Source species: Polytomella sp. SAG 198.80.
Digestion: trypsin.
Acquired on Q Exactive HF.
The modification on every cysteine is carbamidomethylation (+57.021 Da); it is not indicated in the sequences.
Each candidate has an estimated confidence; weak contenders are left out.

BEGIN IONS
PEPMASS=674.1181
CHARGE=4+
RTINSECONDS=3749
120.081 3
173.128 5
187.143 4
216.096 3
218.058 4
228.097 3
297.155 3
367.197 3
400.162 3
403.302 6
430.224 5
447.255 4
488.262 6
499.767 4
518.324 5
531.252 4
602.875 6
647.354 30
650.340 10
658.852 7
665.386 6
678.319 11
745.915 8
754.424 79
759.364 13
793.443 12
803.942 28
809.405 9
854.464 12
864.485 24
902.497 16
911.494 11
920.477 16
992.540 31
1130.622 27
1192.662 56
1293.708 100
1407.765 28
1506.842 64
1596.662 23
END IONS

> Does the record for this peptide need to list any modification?
None.

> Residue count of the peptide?
Residue count: 24.

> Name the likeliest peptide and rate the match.
GCTVLDIINTVTITSIQAQFDKKK
Confidence: 99%

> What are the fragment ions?
403.302 y3, 518.324 y4, 665.386 y5, 793.443 y6, 864.485 y7, 992.540 y8, 1192.662 y10, 1293.708 y11, 647.354 y11²⁺, 754.424 y13²⁺, 803.942 y14²⁺, 854.464 y15²⁺, 911.494 y16²⁺, 218.058 b2, 531.252 b5, 759.364 b7, 488.262 y8-NH3²⁺, 745.915 y13-NH3²⁺, 902.497 y16-H2O²⁺, 400.162 b4-H2O, 216.096 int NT, 430.224 int TSIQ, 120.081 immonium F

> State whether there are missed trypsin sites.
2, after K22 and K23.